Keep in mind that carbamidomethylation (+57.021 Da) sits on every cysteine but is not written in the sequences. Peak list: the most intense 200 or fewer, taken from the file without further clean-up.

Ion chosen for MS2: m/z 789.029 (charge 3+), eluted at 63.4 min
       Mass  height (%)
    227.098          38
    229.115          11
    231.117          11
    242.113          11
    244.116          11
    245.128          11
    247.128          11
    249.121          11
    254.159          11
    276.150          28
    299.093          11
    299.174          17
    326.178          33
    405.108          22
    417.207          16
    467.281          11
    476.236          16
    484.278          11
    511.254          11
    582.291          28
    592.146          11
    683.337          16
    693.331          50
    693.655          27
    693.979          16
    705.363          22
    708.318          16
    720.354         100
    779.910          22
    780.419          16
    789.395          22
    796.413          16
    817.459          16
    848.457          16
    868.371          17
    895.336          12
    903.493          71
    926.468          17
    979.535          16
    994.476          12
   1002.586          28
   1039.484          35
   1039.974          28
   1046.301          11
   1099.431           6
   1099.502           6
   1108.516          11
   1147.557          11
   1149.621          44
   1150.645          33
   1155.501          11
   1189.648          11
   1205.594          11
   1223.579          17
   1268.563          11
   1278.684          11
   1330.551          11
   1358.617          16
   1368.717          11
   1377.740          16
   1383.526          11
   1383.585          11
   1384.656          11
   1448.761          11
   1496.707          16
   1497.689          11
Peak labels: y2 +EK at 276.150 | y4 +AE at 476.236 | y6 +PF at 720.354 | y7 +K at 848.457 | y9 +EM at 1108.516 | y10 +D at 1223.579 | y11 +C at 1383.585 | y17++ at 1039.484 | y14-NH3++ at 868.371 | int. CDE at 405.108 | int. PEVQQ at 582.291
Leading candidate: DATPEVQQICDEMKPFAEEK (prob. 90%)
Modified residues: only the fixed ones; Theoretical neutral mass: 2364.0614 Da; Matched intensity: 24%; Bonds covered: 8 of 19; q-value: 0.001; From protein: Cystatin-B (GSONMT00048618001, A0A060YZX8); Position in protein: 11-30; Measured neutral mass: 2364.065 Da; Residues the ladder does not order: D1-T3, P4-I9, E12-M13, P15-F16, A17-E18, E19-K20

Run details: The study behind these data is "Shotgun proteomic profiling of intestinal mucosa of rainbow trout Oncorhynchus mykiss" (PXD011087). Biological source: Oncorhynchus mykiss. Conditions of this sample: material: posterior intestinal mucosa; treatment: mock exposure (sterile tryptic soya broth); time: 3 days post exposure; extract: FASP tryptic digest. The enzyme used for digestion was trypsin. Instrument used: TripleTOF 5600.